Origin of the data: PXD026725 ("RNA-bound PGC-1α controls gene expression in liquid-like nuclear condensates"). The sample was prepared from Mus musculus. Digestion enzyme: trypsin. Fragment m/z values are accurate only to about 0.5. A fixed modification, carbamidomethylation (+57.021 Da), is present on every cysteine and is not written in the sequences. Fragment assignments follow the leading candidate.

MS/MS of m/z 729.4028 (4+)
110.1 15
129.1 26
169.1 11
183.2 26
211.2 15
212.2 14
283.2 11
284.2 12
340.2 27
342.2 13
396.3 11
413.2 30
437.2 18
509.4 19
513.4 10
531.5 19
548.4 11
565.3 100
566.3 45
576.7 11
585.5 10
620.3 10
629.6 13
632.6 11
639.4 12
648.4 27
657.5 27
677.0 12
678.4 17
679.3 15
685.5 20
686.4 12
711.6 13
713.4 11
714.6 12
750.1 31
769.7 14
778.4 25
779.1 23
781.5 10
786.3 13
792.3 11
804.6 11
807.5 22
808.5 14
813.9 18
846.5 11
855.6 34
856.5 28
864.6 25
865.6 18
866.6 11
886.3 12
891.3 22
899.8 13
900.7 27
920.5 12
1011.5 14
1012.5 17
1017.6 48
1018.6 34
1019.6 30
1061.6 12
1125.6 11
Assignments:
y5 565.3
y9 1017.6
y5 isotope 566.3
y9 isotope 1018.6
b17-H2O++ 855.6
b14++ 750.1
b6 657.5
y1-H2O 129.1
b17++ or y17-H2O++ 864.6
y7 807.5
b13++ 685.5
y9++ 509.4
b16++ 813.9
y6 678.4
Imm-H 110.1
y7 isotope 808.5
b6-H2O 639.4
y2 284.2
y8 920.5
b7 714.6
b11++ 585.5
Candidate: KLSQTVGPKETSLEGATAVPLEIPPSHK, high, 99%
Modified residues: none
Monoisotopic mass: 2913.5811 Da
Intensity explained: 45%
Organism: Mus musculus
Neutral mass: 2913.582 Da
Residues whose order the peaks leave open: K1-V6, P8-T11, S12-L13, G15-A16, T17-V19, P24-S26, H27-K28